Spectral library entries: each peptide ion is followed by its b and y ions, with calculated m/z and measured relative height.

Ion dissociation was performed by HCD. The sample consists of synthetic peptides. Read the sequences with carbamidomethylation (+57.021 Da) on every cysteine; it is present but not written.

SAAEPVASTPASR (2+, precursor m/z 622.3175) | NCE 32
> mz: 159.076, int: 29 (b2)
> mz: 175.119, int: 2 (y1)
> mz: 230.114, int: 49 (b3)
> mz: 359.156, int: 17 (b4)
> mz: 430.241, int: 16 (y4)
> mz: 443.243, int: 55 (y9++)
> mz: 456.209, int: 1 (b5)
> mz: 531.289, int: 8 (y5)
> mz: 555.277, int: 2 (b6)
> mz: 618.321, int: 21 (y6)
> mz: 626.314, int: 1 (b7)
> mz: 689.358, int: 39 (y7)
> mz: 788.426, int: 11 (y8)
> mz: 885.479, int: 100 (y9)
> mz: 1014.521, int: 4 (y10)
> mz: 1085.559, int: 3 (y11)

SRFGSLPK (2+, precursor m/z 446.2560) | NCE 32
> mz: 147.113, int: 17 (y1)
> mz: 244.140, int: 3 (b2)
> mz: 244.166, int: 73 (y2)
> mz: 268.135, int: 1 (b5++)
> mz: 373.203, int: 2 (b7++)
> mz: 448.230, int: 2 (b4)
> mz: 535.262, int: 35 (b5)
> mz: 648.346, int: 100 (b6)

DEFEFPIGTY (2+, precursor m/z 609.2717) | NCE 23
> mz: 182.081, int: 66 (y1)
> mz: 245.077, int: 44 (b2)
> mz: 283.129, int: 17 (y2)
> mz: 340.150, int: 18 (y3)
> mz: 392.145, int: 22 (b3)
> mz: 521.188, int: 47 (b4)
> mz: 550.287, int: 100 (y5)
> mz: 668.256, int: 36 (b5)
> mz: 697.356, int: 32 (y6)
> mz: 765.309, int: 7 (b6)
> mz: 878.393, int: 13 (b7)
> mz: 935.415, int: 12 (b8)
> mz: 973.467, int: 4 (y8)
> mz: 1036.462, int: 23 (b9)

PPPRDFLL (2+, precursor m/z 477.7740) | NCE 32
> mz: 132.102, int: 11 (y1)
> mz: 195.113, int: 4 (b2)
> mz: 245.186, int: 4 (y2)
> mz: 282.150, int: 5 (b5++)
> mz: 355.685, int: 4 (b6++)
> mz: 380.721, int: 1 (y6++)
> mz: 412.227, int: 3 (b7++)
> mz: 429.248, int: 58 (y7++)
> mz: 563.294, int: 2 (b5)
> mz: 663.382, int: 4 (y5)
> mz: 710.362, int: 5 (b6)
> mz: 760.435, int: 75 (y6)
> mz: 823.446, int: 6 (b7)
> mz: 857.488, int: 100 (y7)

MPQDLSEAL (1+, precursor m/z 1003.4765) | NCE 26
> mz: 203.139, int: 1 (y2)
> mz: 229.101, int: 7 (b2)
> mz: 332.182, int: 1 (y3)
> mz: 357.159, int: 25 (b3)
> mz: 472.186, int: 68 (b4)
> mz: 585.270, int: 100 (b5)
> mz: 672.302, int: 47 (b6)
> mz: 775.383, int: 9 (y7)
> mz: 801.345, int: 76 (b7)
> mz: 872.382, int: 99 (b8)

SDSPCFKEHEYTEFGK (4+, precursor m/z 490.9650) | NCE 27
> mz: 147.113, int: 4 (y1)
> mz: 203.066, int: 25 (b2)
> mz: 204.134, int: 4 (y2)
> mz: 290.098, int: 2 (b3)
> mz: 351.203, int: 9 (y3)
> mz: 480.245, int: 3 (y4)
> mz: 505.733, int: 2 (y8++)
> mz: 525.570, int: 7 (y12+++)
> mz: 557.921, int: 63 (y13+++)
> mz: 570.254, int: 2 (y9++)
> mz: 581.293, int: 3 (y5)
> mz: 586.931, int: 100 (y14+++)
> mz: 609.248, int: 1 (b10++)
> mz: 625.274, int: 22 (y15+++)
> mz: 634.301, int: 3 (y10++)
> mz: 707.836, int: 9 (y11++)
> mz: 744.356, int: 8 (y6)
> mz: 787.851, int: 14 (y12++)
> mz: 836.377, int: 12 (y13++)
> mz: 873.399, int: 4 (y7)